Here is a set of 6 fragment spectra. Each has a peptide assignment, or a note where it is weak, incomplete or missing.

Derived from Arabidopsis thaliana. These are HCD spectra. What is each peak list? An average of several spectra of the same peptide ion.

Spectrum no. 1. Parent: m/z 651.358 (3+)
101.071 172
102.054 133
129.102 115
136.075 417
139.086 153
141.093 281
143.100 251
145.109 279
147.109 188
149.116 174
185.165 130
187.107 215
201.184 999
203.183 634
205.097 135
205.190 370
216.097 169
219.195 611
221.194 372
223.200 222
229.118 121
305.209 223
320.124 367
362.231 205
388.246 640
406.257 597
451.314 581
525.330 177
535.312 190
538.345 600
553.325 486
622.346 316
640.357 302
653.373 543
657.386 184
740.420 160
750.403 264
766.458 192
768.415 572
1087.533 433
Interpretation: [iTRAQ8plex]-TFSQFGDVIDSK[iTRAQ8plex] (near certain)
Matched intensity: 47%; Protein: Glycine-rich RNA-binding protein 8 (RBG8, Q03251)
Fragment ions: 451.314 y1 | 538.345 y2 | 653.373 y3 | 766.458 y4 | 406.257 b1 | 553.325 b2 | 640.357 b3 | 768.415 b4 | 1087.533 b7 | 535.312 b2-H2O | 622.346 b3-H2O | 750.403 b4-H2O | 525.330 a2 | 740.420 a4 | 320.124 internal-FGD | 101.071 imm Q | 305.209 cleaved tag

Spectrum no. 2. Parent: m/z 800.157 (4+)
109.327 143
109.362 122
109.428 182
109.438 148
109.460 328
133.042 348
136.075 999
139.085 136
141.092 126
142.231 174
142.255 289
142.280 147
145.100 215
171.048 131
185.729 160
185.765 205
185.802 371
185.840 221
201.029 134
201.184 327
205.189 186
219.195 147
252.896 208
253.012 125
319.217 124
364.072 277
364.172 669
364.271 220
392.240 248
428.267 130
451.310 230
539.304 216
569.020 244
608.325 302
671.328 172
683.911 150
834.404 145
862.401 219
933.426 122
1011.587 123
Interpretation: [iTRAQ8plex]-SFC[Carbamidomethyl]YAC[Carbamidomethyl]FTGDYPVK[iTRAQ8plex]PTEDK[iTRAQ8plex] (very likely)
Matched intensity: 29%; Protein: Amidophosphoribosyltransferase 2, chloroplastic (ASE2, Q9STG9)
Fragment ions: 451.310 y1 | 392.240 b1 | 539.304 b2 | 862.401 b4 | 933.426 b5 | 671.328 a3 | 834.404 a4 | 133.042 imm C(cam) | 136.075 imm Y

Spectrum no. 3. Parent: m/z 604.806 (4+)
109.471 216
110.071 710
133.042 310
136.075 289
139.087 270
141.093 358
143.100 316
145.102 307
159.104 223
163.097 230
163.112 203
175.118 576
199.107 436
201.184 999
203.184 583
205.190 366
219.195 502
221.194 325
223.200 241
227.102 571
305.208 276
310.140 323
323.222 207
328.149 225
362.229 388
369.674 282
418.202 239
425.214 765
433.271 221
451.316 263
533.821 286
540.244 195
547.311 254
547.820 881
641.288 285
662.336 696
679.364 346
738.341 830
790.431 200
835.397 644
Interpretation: [iTRAQ8plex]-GANDK[iTRAQ8plex]PETC[Carbamidomethyl]PPTDYSR (near certain)
Matched intensity: 55%; Protein: Pathogenesis-related protein 5 (At1g75040, P28493)
Fragment ions: 175.118 y1 | 425.214 y3 | 540.244 y4 | 641.288 y5 | 738.341 y6 | 369.674 y6++ | 835.397 y7 | 418.202 y7++ | 362.229 b1 | 433.271 b2 | 547.311 b3 | 662.336 b4 | 547.820 b5++ | 199.107 internal-PT | 227.102 internal-PE | 310.140 internal-PET-H2O | 328.149 internal-PET | 133.042 imm C(cam) | 136.075 imm Y | 305.208 cleaved tag

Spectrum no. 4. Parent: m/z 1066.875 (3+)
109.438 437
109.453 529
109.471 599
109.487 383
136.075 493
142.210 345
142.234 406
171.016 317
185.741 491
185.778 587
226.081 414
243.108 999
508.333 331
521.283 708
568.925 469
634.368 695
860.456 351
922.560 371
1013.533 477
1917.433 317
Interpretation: [iTRAQ8plex]-SEIPEYLNGEVAGDYGYDPFGLGK[iTRAQ8plex] (toss-up)
Fragment ions: 508.333 y2 | 922.560 y6 | 521.283 b2 | 634.368 b3 | 860.456 b5 | 136.075 imm Y

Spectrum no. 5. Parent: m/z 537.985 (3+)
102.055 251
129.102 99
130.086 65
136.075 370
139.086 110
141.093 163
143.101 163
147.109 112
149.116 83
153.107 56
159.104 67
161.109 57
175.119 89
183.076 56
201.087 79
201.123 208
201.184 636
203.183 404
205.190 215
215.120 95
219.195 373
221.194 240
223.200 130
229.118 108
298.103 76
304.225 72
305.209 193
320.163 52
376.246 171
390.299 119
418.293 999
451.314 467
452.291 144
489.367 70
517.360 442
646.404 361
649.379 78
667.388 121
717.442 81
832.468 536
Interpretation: [iTRAQ8plex]-LVEADIESK[iTRAQ8plex] (near certain)
Matched intensity: 45%; Protein: Polyprotein of EF-Ts, chloroplastic (PETs, Q9SZD6)
Fragment ions: 451.314 y1 | 667.388 y3 | 418.293 b1 | 517.360 b2 | 646.404 b3 | 717.442 b4 | 832.468 b5 | 649.379 y3-H2O | 390.299 a1 | 489.367 a2 | 102.055 imm E | 305.209 cleaved tag

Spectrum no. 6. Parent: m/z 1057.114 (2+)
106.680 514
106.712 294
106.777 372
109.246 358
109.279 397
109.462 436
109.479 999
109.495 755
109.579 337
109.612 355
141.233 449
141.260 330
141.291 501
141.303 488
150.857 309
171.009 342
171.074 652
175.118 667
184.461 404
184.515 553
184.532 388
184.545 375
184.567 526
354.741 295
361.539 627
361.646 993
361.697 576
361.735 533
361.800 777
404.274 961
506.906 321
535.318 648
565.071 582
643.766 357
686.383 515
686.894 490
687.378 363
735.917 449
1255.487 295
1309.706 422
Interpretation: [iTRAQ8plex]-VMLRPASPGTGVIAGGAVR (very likely)
Matched intensity: 21%; Protein: Small ribosomal subunit protein uS5c (rps5, P93014)
Fragment ions: 175.118 y1 | 1309.706 y15 | 404.274 b1 | 535.318 b2 | 686.383 b11++ | 735.917 b12++ | 686.894 b11++ isotope